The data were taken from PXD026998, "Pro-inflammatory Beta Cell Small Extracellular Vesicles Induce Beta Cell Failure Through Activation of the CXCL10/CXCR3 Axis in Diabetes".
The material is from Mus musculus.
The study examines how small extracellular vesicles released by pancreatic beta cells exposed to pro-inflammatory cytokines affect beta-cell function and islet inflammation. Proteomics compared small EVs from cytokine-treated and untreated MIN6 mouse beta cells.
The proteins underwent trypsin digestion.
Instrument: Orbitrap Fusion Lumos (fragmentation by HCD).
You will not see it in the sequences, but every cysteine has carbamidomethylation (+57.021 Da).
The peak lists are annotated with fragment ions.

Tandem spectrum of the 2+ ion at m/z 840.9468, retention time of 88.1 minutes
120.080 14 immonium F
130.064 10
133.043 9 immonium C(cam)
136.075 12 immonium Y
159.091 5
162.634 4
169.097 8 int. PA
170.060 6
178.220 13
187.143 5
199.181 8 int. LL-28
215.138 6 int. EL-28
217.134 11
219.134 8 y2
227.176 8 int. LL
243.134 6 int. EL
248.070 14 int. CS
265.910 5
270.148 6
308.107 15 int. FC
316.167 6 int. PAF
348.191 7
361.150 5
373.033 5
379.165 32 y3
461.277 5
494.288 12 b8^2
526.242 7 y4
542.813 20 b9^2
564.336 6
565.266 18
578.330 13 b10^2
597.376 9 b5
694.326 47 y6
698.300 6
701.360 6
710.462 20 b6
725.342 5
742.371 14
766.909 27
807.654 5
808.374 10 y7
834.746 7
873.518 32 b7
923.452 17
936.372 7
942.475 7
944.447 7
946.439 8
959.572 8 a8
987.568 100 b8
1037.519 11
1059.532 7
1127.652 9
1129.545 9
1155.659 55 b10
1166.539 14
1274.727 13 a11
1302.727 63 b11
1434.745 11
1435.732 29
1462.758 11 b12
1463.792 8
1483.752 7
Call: VRVELLYNPAFCSL
Match probability: 0.99
Other contenders: none in contention
Mods: only the fixed ones; Elemental formula: C77H121N19O21S; Calculated mass: 1679.8705 Da; Share of listed intensity explained: 63%; Protein match: Complement C3 (C3, Q2UVX4); Location: 861-874; Observed mass: 1679.879 Da; Residues whose order the peaks leave open: V1-L5, S13-L14